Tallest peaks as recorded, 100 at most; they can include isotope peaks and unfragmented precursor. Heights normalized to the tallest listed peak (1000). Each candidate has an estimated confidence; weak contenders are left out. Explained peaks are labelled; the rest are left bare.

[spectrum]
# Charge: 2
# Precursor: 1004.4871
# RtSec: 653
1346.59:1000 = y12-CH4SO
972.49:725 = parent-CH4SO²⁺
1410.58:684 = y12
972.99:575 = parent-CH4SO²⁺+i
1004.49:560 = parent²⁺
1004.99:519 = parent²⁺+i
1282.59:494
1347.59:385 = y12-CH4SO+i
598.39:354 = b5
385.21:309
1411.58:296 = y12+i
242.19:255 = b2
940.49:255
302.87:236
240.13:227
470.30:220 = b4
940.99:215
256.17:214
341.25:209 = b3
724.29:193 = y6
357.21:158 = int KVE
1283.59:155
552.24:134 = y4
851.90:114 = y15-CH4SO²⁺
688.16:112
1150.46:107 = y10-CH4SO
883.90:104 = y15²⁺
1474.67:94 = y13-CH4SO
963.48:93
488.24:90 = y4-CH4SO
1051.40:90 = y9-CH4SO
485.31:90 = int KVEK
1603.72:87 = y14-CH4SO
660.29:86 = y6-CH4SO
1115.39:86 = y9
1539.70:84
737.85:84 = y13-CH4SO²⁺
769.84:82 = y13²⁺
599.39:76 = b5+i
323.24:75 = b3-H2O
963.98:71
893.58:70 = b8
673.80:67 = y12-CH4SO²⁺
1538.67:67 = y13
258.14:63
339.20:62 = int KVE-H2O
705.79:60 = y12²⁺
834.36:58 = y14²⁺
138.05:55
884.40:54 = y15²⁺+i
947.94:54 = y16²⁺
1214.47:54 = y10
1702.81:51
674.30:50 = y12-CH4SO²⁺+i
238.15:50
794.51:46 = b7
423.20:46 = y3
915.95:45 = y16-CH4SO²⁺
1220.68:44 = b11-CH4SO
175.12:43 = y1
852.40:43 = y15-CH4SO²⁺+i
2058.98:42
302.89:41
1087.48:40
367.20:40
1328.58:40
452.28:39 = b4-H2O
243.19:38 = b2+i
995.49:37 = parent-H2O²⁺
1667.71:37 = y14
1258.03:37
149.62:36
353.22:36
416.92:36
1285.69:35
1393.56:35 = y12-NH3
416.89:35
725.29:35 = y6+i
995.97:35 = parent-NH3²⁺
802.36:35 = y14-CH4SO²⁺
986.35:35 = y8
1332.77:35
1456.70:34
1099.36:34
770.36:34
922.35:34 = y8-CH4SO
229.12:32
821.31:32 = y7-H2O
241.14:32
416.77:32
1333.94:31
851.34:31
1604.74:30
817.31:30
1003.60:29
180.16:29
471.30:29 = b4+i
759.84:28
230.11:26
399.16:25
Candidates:
#1 IKVEKPVVEM[Oxidation]DGDEM[Oxidation]TR, 99%
Modifications: oxidation on M10 and oxidation on M15; Elemental formula: C83H142N22O31S2; Monoisotopic mass: 2006.9653 Da; Mass error: -2.8 ppm; Share of listed intensity explained: 71%; Backbone bonds with an ion: 12 of 16; Protein match: Isocitrate dehydrogenase [NADP], mitochondrial (Idh2, P54071); Taxon: Mus musculus

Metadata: The sample under study is from Mus musculus. Sample conditions: genotype: wild type; treatment: anti-MCCA antibody pull-down. The protease here was trypsin. The instrument in this experiment was Q Exactive; ions were fragmented by HCD.